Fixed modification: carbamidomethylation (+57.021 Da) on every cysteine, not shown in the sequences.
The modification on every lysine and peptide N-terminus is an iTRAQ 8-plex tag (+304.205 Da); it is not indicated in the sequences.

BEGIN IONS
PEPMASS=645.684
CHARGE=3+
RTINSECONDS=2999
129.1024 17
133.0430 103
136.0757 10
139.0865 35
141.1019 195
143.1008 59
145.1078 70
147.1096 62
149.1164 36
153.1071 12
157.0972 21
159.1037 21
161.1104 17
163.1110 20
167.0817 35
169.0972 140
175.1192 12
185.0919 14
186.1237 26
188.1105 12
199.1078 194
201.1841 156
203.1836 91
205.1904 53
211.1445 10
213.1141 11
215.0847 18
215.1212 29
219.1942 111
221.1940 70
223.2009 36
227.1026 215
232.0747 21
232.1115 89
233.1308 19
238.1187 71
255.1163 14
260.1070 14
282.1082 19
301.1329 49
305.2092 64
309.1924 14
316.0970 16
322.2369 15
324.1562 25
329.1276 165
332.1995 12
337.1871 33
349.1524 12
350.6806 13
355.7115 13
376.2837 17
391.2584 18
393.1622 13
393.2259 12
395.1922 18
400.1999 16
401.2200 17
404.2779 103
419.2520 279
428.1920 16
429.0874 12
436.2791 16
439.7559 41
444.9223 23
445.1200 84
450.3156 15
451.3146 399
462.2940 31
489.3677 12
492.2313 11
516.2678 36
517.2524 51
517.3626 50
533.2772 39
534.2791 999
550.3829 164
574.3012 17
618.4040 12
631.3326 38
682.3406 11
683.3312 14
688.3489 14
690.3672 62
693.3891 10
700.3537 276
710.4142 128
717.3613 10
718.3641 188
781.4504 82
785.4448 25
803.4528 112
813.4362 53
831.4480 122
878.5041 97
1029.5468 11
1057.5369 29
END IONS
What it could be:
1. NDPSLPEPACVK, probability 0.99
Cleavages seen: 10 of 11 | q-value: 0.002 | Observed mass: 1934.030 Da | Order not fixed by the main ion series: P6-E7
Assignments: {"133.0430": "imm(C(cam))", "141.1019": "internal PA-CO", "157.0972": "internal PS-CO", "167.0817": "internal PS-H2O", "169.0972": "internal PA", "185.0919": "internal PS", "199.1078": "internal PE-CO", "211.1445": "internal LP", "227.1026": "internal PE", "232.0747": "internal AC", "232.1115": "internal CV-CO", "260.1070": "internal CV", "305.2092": "whole tag", "324.1562": "internal PEP", "329.1276": "internal PAC", "355.7115": "y(3)++", "391.2584": "a(1)", "395.1922": "internal PEPA", "419.2520": "b(1)", "428.1920": "internal PACV", "439.7559": "y(5)++", "451.3146": "y(1)", "516.2678": "b(2)-H2O", "517.2524": "b(2)-NH3", "534.2791": "b(2)", "550.3829": "y(2)", "631.3326": "b(3)", "690.3672": "a(4)", "693.3891": "y(3)-NH3", "700.3537": "b(4)-H2O", "710.4142": "y(3)", "718.3641": "b(4)", "781.4504": "y(4)", "803.4528": "a(5)", "813.4362": "b(5)-H2O", "831.4480": "b(5)", "878.5041": "y(5)", "1029.5468": "a(7)", "1057.5369": "b(7)"}

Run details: Sample organism: Rattus rattus. Conditions of this sample: material: INS-1E insulinoma cells; strain: INS-1E. The sample was digested using trypsin. Setup: LTQ Orbitrap Velos, HCD.